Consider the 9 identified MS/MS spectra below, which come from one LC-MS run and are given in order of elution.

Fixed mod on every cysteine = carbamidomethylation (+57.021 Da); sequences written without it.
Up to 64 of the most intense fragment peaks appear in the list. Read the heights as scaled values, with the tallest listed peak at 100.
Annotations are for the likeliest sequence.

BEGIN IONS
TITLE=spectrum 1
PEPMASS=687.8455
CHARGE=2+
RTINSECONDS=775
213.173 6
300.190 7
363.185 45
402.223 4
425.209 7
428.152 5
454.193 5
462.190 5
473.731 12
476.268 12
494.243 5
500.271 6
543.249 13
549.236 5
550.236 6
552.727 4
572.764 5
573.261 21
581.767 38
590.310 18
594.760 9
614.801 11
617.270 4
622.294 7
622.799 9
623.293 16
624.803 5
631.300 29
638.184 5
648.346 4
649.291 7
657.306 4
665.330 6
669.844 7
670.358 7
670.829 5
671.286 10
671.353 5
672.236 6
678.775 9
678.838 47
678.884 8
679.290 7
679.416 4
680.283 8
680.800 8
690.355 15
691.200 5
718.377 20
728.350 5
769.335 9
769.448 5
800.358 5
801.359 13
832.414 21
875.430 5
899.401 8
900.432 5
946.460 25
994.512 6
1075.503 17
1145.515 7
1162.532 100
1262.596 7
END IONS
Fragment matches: 300.190 [b3]; 363.185 [y3]; 473.731 [y8++]; 476.268 [y4]; 572.764 [y10-H2O++]; 573.261 [y10-NH3++]; 581.767 [y10++]; 590.310 [y5]; 622.294 [y11-H2O++]; 622.799 [y11-H2O++ iso1]; 631.300 [y11++]; 657.306 [b6]; 678.838 [parent-H2O++]; 718.377 [y6]; 832.414 [y7]; 946.460 [y8]; 1075.503 [y9]; 1145.515 [y10-NH3]; 1162.532 [y10]
Ranking: {"IVSENNQNISEK": "99%"}

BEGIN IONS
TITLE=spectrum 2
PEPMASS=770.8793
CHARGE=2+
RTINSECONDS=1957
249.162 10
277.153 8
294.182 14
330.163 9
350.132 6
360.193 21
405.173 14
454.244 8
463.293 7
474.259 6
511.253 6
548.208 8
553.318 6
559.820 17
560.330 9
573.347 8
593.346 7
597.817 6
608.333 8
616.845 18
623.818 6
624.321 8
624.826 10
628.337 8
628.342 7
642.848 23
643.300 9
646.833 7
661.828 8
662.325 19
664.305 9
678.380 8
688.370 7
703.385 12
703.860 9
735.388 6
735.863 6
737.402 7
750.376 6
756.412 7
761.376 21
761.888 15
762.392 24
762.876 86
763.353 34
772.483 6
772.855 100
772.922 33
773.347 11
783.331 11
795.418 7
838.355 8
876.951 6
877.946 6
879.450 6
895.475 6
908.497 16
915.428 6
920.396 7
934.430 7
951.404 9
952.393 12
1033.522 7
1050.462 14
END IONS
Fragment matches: 405.173 [b4]; 624.321 [y10-H2O++]; 624.826 [y10-H2O++ iso1]; 661.828 [y11++]; 662.325 [b6]; 761.376 [b7]; 761.888 [parent-H2O++]; 762.392 [parent-H2O++ iso1]; 763.353 [y6-NH3]; 879.450 [y7]
Ranking: {"AFGEKEVLDEFEK": "90%"}

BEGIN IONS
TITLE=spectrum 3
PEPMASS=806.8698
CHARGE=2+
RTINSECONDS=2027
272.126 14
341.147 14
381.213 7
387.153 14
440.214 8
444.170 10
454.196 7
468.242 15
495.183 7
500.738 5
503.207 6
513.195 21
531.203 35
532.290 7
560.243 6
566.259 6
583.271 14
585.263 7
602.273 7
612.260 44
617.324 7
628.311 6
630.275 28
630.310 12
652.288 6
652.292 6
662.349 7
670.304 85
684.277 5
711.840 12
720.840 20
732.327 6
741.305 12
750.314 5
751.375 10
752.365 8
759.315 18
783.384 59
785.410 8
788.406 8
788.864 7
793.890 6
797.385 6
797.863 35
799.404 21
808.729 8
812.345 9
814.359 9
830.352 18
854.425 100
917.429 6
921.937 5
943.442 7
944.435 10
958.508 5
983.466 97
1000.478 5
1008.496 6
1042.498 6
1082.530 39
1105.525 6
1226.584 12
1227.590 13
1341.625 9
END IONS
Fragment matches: 272.126 [b3]; 381.213 [y3]; 387.153 [b4]; 444.170 [b5]; 468.242 [y4]; 503.207 [a6]; 513.195 [b6-H2O]; 531.203 [b6]; 583.271 [y5]; 612.260 [b7-H2O]; 630.275 [b7]; 652.292 [y6-H2O]; 670.304 [y6]; 711.840 [y14-H2O++]; 720.840 [y14++]; 741.305 [b8-H2O]; 759.315 [b8]; 783.384 [y7]; 797.863 [parent-H2O++]; 812.345 [b9-H2O]; 830.352 [b9]; 854.425 [y8]; 943.442 [b10]; 983.466 [y9]; 1082.530 [y10]; 1226.584 [y12]; 1227.590 [y12 iso1]; 1341.625 [y13]
Ranking: {"GDVDGSVEALSDSFSK": "99%"}

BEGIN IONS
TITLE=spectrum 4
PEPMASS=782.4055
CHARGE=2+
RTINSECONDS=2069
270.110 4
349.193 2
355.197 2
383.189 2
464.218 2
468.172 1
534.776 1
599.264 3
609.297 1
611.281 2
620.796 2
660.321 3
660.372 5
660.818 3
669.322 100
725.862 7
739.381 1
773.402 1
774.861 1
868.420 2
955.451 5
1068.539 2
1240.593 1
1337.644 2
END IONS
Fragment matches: 270.110 [internal PGD]; 349.193 [y3]; 464.218 [y4]; 534.776 [y9++]; 599.264 [internal PGDLSE]; 611.281 [y5]; 620.796 [y11++]; 660.321 [y12-H2O++]; 660.818 [y12-NH3++]; 669.322 [y12++]; 725.862 [y13++]; 739.381 [y6]; 773.402 [parent-H2O++]; 868.420 [y7]; 955.451 [y8]; 1068.539 [y9]; 1240.593 [y11]; 1337.644 [y12]
Ranking: {"LLPGDLSEKFDMAK": "99%"}

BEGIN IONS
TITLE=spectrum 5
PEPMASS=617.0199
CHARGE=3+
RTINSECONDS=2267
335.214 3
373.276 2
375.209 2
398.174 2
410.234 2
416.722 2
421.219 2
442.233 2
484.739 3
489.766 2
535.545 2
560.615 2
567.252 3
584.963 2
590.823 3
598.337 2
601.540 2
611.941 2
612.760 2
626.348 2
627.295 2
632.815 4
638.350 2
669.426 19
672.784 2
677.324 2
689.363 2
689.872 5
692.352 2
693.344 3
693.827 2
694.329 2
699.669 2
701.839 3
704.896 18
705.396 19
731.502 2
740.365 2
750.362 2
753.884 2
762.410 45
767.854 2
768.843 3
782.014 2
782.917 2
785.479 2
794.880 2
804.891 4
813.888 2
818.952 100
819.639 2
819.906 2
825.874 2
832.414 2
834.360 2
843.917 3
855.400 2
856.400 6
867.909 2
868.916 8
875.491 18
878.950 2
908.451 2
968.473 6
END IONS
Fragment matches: 335.214 [y6++]; 373.276 [y3]; 410.234 [internal PAQL]; 590.823 [b11++]; 598.337 [y11++]; 669.426 [y6]; 704.896 [y13++]; 705.396 [y13++ iso1]; 762.410 [y14++]; 818.952 [y15++]; 875.491 [y16++]
Ranking: {"VLIDGRPSNIDPAQLLK": "90%"}

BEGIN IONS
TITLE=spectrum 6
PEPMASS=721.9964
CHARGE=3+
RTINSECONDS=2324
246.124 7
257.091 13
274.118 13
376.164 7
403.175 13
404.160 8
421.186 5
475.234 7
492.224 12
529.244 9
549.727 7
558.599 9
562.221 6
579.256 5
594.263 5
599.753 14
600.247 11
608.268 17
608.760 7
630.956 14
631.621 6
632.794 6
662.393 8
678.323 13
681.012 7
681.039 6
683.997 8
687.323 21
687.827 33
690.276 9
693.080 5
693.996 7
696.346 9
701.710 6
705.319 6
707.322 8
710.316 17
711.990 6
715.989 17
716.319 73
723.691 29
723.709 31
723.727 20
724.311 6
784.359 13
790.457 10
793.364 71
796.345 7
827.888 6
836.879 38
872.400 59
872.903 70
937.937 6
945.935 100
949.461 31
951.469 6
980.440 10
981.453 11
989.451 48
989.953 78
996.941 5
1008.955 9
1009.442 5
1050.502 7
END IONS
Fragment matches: 246.124 [a2]; 274.118 [b2]; 403.175 [b3-H2O]; 421.186 [b3]; 475.234 [y8++]; 492.224 [b4]; 579.256 [b5]; 608.268 [b10++]; 630.956 [y16+++]; 678.323 [y11-H2O++]; 687.323 [y11++]; 687.827 [y11++ iso1]; 690.276 [internal PYAEND]; 715.989 [parent-H2O+++]; 716.319 [parent-NH3+++]; 784.359 [y13-H2O++]; 793.364 [y13++]; 836.879 [y14++]; 872.400 [y15++]; 872.903 [y15++ iso1]; 945.935 [y16++]; 949.461 [y8]; 980.440 [y17-H2O++]; 989.451 [y17++]; 989.953 [y17++ iso1]; 1009.442 [b17++]; 1050.502 [y9]
Ranking: {"WSFASPDWHTPYAENDIK": "99%"}

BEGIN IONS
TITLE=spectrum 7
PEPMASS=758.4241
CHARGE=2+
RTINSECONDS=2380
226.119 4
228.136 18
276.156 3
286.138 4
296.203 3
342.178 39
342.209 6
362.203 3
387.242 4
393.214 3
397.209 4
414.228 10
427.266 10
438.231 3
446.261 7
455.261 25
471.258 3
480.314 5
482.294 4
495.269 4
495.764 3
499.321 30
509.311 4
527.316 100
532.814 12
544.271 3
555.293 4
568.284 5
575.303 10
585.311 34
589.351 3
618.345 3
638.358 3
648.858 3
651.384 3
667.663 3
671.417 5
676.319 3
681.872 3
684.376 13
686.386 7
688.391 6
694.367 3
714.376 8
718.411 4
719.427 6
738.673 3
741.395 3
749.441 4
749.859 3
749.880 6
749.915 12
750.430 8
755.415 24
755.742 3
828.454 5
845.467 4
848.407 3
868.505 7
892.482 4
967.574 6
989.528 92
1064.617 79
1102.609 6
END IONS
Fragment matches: 226.119 [b2-H2O]; 276.156 [y2]; 286.138 [internal DGL]; 397.209 [b4-NH3]; 414.228 [b4]; 438.231 [y8-NH3++]; 446.261 [y4]; 495.269 [y9++]; 499.321 [a5]; 509.311 [b5-H2O]; 527.316 [b5]; 555.293 [b11-H2O++]; 575.303 [y5]; 688.391 [y6]; 694.367 [y13++]; 749.915 [parent-NH3++]; 828.454 [b8]; 892.482 [y8]; 989.528 [y9]; 1102.609 [y10]
Ranking: {"KDGLIPGFIEGIEK": "98%"}

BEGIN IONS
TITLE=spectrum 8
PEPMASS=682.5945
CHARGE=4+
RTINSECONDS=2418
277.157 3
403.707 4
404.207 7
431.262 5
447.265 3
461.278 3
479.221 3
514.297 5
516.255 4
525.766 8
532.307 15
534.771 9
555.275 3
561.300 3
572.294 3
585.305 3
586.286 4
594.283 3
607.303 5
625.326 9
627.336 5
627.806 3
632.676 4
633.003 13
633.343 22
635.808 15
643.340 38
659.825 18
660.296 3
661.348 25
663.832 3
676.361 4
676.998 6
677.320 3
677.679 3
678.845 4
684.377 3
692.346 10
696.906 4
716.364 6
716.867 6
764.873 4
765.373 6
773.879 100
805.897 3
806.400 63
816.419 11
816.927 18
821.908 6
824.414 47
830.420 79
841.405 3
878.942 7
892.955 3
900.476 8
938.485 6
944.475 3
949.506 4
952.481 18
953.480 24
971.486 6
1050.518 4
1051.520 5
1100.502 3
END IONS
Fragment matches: 277.157 [b2]; 403.707 [y7-H2O++]; 431.262 [y4]; 447.265 [b4]; 514.297 [y5-H2O]; 516.255 [b13+++]; 525.766 [y9-H2O++]; 532.307 [y5]; 534.771 [y9++]; 586.286 [b10++]; 643.340 [y6-H2O]; 659.825 [b11++]; 661.348 [y6]; 716.364 [b12++]; 716.867 [b12++ iso1]; 764.873 [b13-H2O++]; 765.373 [b13-NH3++]; 773.879 [b13++]; 806.400 [y7-H2O]; 821.908 [b14-NH3++]; 824.414 [y7]; 830.420 [b14++]; 878.942 [b15++]; 952.481 [b16++]; 953.480 [y8-H2O]; 971.486 [y8]; 1050.518 [y9-H2O]; 1051.520 [y9-NH3]
Ranking: {"YIGLKDENTHFLDLPFYETGQVK": "99%"}

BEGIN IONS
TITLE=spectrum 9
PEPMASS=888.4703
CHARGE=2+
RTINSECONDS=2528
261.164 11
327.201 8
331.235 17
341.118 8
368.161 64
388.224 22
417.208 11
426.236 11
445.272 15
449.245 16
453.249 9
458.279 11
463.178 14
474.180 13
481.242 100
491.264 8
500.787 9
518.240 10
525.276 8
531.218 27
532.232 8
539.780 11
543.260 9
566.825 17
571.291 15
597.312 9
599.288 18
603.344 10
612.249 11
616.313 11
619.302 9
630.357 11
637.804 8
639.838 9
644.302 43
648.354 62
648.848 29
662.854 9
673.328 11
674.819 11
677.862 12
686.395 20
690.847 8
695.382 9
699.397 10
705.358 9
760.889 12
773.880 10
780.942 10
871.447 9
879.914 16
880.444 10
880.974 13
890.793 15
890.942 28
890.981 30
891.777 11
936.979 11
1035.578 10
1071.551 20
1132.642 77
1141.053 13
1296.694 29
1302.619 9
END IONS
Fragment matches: 327.201 [internal VNI]; 331.235 [y3]; 368.161 [b3]; 426.236 [internal PSQL]; 445.272 [y4]; 453.249 [a4]; 481.242 [b4]; 566.825 [y10++]; 616.313 [a5]; 639.838 [y11-NH3++]; 644.302 [b5]; 648.354 [y11++]; 1035.578 [y9]; 1132.642 [y10]
Ranking: {"GYFIYPSQLYVNIAK": "90%"}

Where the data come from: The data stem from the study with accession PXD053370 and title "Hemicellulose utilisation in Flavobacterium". Biological source: Flavobacterium sp. F52. The sample: strain: DSM2064 (UW101); material: whole cells; medium: minimal A medium with xyloglucan. Digestion: trypsin. Spectrometer: Orbitrap Fusion.